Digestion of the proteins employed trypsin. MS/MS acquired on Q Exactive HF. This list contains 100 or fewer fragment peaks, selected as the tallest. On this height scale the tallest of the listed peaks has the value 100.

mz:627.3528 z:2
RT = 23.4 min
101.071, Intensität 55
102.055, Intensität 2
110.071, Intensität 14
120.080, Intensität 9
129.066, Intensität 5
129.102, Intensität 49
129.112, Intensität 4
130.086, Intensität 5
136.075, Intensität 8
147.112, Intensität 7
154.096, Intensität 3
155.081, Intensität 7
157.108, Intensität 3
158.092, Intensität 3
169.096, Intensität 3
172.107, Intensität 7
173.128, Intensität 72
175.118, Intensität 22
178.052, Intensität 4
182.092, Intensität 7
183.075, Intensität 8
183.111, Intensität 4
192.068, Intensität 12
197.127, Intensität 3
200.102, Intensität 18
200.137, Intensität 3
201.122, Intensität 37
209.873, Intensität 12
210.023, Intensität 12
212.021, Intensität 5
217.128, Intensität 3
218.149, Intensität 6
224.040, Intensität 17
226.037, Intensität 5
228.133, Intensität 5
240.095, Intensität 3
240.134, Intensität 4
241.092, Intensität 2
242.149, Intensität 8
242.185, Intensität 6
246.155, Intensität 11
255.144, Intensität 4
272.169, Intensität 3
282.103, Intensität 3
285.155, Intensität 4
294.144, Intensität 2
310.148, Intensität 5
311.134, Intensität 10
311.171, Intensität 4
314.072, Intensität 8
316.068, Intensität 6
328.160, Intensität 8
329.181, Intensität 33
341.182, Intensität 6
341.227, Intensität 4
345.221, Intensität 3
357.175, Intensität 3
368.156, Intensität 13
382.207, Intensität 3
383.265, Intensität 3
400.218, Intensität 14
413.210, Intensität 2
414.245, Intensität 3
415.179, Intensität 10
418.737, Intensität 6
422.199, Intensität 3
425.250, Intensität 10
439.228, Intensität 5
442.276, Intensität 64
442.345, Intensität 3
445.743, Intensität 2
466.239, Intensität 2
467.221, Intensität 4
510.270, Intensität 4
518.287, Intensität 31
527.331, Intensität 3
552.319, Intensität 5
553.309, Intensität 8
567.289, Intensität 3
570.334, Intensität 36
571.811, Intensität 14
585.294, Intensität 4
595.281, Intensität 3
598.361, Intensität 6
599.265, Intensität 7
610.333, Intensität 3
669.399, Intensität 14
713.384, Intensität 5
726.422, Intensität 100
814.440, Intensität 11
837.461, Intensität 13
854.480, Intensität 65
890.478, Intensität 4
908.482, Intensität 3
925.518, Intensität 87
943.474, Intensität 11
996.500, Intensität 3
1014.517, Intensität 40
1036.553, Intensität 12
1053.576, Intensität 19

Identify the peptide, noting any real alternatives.
SLQAQGVQPVAR [firm, 99%]

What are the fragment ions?
ion	m/z
immonium Q	101.071
immonium R	129.112
y1-H2O	157.108
y1-NH3	158.092
internal-QA-CO	172.107
a2	173.128
y1	175.118
b2-H2O	183.111
internal-PV	197.127
internal-QA	200.102
internal-VQ-CO	200.137
b2	201.122
internal-VQ	228.133
internal-LQ	242.149
y2	246.155
internal-QGV	285.155
b3-H2O	311.171
internal-QAQ	328.160
b3	329.181
y3	345.221
b4-H2O	382.207
b4	400.218
internal-QGVQ	413.210
y4-NH3	425.250
y4	442.276
b5-H2O	510.270
y5-NH3	553.309
b6-H2O	567.289
y5	570.334
b6	585.294
y6	669.399
y7	726.422
y8-NH3	837.461
y8	854.480
y9-NH3	908.482
y9	925.518
y10-NH3	1036.553
y10	1053.576